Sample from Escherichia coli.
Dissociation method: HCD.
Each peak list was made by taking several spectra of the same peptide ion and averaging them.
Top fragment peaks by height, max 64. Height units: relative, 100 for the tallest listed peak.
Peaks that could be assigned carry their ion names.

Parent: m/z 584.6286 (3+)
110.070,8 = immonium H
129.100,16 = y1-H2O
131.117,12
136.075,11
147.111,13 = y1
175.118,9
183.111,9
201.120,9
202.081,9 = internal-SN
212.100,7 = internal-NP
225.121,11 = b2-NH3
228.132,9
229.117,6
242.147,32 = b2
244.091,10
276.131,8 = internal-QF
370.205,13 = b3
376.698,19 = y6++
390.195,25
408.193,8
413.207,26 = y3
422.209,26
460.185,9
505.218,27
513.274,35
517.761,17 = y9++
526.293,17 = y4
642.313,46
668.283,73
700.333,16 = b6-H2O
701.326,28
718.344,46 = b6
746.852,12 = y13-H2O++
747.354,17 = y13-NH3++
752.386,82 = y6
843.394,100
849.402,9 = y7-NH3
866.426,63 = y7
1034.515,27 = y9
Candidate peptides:
1) LQQFSNPANPEIHEK (confidence 0.99)
Molecular formula: C77H118N22O25
Theoretical neutral mass: 1750.8638 Da
Matched intensity: 51%
Protein: Cysteine synthase A (cysK, P0ABK5)
Position in protein: 141-155
Residues the ladder does not order: L1-Q2, F4-N6, P7-A8, P10-E11, H13-E14